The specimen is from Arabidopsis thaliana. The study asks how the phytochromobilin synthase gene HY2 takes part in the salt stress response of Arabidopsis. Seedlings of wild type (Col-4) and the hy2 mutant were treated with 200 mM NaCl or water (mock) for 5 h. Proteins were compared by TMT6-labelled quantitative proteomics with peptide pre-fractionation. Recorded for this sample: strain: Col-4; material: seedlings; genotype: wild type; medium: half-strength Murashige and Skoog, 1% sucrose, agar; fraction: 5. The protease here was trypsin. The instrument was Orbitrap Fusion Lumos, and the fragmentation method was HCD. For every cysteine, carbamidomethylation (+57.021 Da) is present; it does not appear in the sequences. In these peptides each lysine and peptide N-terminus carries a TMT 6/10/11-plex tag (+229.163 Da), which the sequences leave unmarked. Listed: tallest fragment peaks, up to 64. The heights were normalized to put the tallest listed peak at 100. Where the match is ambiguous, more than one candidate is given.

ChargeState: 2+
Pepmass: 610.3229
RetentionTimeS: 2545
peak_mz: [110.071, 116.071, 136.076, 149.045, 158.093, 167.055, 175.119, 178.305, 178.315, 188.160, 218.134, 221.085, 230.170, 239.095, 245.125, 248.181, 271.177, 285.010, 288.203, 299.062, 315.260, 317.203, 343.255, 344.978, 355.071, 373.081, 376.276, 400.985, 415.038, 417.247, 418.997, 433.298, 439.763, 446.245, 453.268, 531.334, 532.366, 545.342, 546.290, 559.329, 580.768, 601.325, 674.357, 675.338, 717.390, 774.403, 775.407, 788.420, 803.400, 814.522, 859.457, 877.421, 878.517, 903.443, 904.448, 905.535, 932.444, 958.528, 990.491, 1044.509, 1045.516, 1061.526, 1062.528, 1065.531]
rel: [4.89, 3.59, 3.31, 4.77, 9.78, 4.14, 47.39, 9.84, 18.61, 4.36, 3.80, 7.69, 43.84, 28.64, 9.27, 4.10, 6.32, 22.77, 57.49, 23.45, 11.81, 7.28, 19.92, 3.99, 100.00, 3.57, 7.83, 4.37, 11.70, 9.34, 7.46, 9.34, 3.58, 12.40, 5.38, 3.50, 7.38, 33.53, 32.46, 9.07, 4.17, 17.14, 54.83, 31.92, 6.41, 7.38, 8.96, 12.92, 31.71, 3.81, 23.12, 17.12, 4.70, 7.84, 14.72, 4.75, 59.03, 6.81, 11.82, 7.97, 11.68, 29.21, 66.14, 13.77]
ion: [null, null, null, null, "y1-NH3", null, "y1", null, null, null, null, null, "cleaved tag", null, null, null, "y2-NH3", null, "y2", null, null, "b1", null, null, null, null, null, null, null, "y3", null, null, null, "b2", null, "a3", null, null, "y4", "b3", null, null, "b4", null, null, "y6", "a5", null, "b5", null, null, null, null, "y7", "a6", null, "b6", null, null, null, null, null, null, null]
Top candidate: SELDEELR, probability 99%
Modifications: only the fixed ones
Elemental formula: C48[13C]4H87N12[15N]O20
Calculated monoisotopic mass: 1218.6295 Da
Share of listed intensity explained: 39%
Backbone bonds with an ion: 7 of 7
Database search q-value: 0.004
Precursor neutral mass: 1218.631 Da
Order not shown by the fragments: none
Probable co-eluting peptide: ICGDIAVSR/2 at m/z 610.34, with y5 545.342, b4 675.338, y7 717.390, b5 788.420, b6 859.457, y8 877.421, b7 958.528